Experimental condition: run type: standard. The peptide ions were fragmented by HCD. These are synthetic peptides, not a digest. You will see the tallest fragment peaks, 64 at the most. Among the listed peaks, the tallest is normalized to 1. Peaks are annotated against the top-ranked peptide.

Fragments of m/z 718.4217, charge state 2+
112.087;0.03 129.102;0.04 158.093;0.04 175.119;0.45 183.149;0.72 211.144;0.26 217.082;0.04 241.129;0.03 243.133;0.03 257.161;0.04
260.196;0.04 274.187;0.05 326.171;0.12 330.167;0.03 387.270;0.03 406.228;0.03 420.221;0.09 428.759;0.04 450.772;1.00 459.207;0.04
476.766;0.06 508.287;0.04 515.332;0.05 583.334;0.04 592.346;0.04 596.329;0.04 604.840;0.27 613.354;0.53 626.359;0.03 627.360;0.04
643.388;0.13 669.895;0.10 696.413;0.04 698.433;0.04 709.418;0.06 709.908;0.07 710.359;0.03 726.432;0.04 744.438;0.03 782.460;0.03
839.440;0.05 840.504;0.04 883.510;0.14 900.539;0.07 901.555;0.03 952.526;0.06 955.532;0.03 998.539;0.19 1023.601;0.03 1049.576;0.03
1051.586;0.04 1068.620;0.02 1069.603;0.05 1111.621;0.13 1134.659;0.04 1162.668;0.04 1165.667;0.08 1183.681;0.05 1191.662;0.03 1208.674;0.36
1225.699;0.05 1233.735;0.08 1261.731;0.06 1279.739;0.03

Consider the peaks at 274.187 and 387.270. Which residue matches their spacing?
A residue mass of 113.084, that of leucine or isoleucine (L/I), matches the observed gap of 113.083.

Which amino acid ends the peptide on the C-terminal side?
Arginine, symbol R.

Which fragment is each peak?
y1 175.119 | y2 274.187 | y3 387.270 | y4 515.332 | y5 643.388 | y7 900.539 | y7^2+ 450.772 | y8^2+ 508.287 | y10 1225.699 | y10^2+ 613.354 | y11^2+ 669.895 | b2 211.144 | b9 1049.576 | b10 1162.668 | b11 1261.731 | y1-17 158.093 | y2-17 257.161 | y5-17 626.359 | y6-17 782.460 | y7-17 883.510 | y8-17 998.539 | y9-17 1111.621 | y10-17 1208.674 | y10-17^2+ 604.840 | a2 183.149 | a10 1134.659 | a11 1233.735 | prec-18^2+ 709.418 | prec-17^2+ 709.908 | internal DT 217.082 | internal PLD 326.171 | internal LDT 330.167 | R-17 immonium 112.087

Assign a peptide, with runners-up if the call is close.
PLPLDTRQQIVR
Confidence: 0.99